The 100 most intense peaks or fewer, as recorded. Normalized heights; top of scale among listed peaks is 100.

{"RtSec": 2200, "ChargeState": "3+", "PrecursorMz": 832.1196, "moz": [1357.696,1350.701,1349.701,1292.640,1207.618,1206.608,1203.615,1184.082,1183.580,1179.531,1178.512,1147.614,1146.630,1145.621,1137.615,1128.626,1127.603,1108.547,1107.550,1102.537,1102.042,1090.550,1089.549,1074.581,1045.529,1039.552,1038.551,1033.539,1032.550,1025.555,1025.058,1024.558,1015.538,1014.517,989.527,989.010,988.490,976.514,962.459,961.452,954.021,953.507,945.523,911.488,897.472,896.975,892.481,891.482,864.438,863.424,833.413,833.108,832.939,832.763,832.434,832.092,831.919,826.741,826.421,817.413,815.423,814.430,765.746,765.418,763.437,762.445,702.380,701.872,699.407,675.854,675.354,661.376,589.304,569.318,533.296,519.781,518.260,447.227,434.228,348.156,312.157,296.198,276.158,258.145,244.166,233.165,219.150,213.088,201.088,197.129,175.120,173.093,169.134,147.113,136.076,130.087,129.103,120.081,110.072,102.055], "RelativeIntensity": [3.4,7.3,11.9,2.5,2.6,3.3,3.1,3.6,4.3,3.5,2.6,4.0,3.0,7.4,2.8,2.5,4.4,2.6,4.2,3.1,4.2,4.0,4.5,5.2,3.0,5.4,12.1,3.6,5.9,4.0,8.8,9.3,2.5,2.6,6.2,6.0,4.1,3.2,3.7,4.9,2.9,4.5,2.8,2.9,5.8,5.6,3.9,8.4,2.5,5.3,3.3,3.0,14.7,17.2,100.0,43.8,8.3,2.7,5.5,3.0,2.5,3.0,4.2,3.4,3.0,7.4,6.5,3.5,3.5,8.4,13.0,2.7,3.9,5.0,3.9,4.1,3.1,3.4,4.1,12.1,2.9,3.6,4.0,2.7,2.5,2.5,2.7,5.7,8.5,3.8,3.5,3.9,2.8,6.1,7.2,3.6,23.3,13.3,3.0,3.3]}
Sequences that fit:
- AEFVAALKDSLPDVFETKVSAEK (0.90)
Calculated mass: 2493.3003 Da
Share of listed intensity explained: 47%
Bond coverage: 19 of 22
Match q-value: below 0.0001
From protein: DNA-binding protein HU (hup-4, Q725K7)
Protein positions: 5-27
Species: Nitratidesulfovibrio vulgaris
Marked peaks: 147.11: y1, 276.16: y2, 434.23: y4, 533.30: y5, 661.38: y6, 762.45: y7, 891.48: y8, 1038.55: y9, 519.78: y9^2, 1137.62: y10, 569.32: y10^2, 1349.70: y12, 675.35: y12^2, 896.98: y16^2, 953.51: y17^2, 1024.56: y19^2, 1147.61: y21^2, 765.42: y21^3, 201.09: b2, 348.16: b3, 447.23: b4, 518.26: b5, 589.30: b6, 702.38: b7, 945.52: b9, 1032.55: b10, 1145.62: b11, 1357.70: b13, 1074.58: b20^2, 129.10: y1-H2O, 130.09: y1-NH3, 258.15: y2-H2O, 1015.54: y19-H2O^2, 1203.62: y22-NH3^2, 1014.52: b10-H2O, 1127.60: b11-H2O, 173.09: a2, 826.42: precursor-NH3^3, 213.09: int PD, 312.16: int PDV, 102.06: imm E, 120.08: imm F, 675.85: y12^2+i, 765.75: y21^3+i, 892.48: y8+i, 897.47: y16^2+i, 1025.06: y19^2+i, 1025.56: y19^2+2i, 1039.55: y9+i, 1146.63: b11+i, 1350.70: y12+i

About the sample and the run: The study's record names Nitratidesulfovibrio vulgaris str. Hildenborough and Methanococcus maripaludis S2. Experimental condition: material: whole cells; medium: CCMA medium, anaerobic, 37 °C; time: stationary phase. Enzymatic digestion was performed using trypsin. Data were collected with HCD fragmentation on Orbitrap Exploris 480.